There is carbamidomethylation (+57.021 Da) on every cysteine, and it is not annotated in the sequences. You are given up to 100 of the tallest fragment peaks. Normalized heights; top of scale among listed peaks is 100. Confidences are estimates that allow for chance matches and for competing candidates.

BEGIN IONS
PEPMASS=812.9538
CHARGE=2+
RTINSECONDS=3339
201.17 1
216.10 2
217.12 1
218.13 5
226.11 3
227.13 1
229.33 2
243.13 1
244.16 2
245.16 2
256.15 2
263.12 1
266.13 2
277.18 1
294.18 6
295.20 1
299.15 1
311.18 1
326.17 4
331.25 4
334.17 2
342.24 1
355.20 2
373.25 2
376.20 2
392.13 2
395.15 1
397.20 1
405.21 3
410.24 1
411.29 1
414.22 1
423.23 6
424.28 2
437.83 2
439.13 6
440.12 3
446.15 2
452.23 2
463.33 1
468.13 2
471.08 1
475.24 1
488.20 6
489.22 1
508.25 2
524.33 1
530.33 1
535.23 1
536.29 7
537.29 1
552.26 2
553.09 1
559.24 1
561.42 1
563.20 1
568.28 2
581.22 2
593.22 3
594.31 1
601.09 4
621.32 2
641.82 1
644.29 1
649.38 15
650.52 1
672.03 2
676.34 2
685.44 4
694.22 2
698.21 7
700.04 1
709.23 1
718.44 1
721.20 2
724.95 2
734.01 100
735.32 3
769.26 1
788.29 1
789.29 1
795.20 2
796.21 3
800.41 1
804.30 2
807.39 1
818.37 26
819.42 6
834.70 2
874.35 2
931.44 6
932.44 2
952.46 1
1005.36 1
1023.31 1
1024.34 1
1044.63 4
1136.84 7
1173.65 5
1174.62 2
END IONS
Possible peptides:
- SAPPVELIPQFDLAK [0.99]
Mods: none; Formula: C76H121N17O22; Precursor mass error: +3.6 ppm; Intensity explained: 48%; Bond coverage: 10 of 14; Source protein: 5'-3' exonuclease (ypcP, P54161); Species: Bacillus subtilis; Neutral mass: 1623.893 Da; Order not fixed by the main ion series: S1-A2, P4-V5, P9-Q10, A14-K15
Marked peaks: y_2+ (218.13) | b_3+ (256.15) | y_3+ (331.25) | y_4+ (446.15) | y_5+ (593.22) | y_5+ 13C (594.31) | y_12++ (685.44) | y_13++ (734.01) | y_7+ (818.37) | y_7+ 13C (819.42) | y_8+ (931.44) | y_8+ 13C (932.44) | y_9+ (1044.63) | y_10+ (1173.65) | y_10+ 13C (1174.62)

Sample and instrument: Sample from Bacillus subtilis subsp. subtilis NCIB 3610 = ATCC 6051 = DSM 10. Conditions of this sample: strain: NCIB 3610; material: pellicle biofilm cells; time: 28 h. The protein sample was treated with trypsin for digestion. Which fragmentation method? HCD. MS2 resolution: low (0.5 m/z tolerance).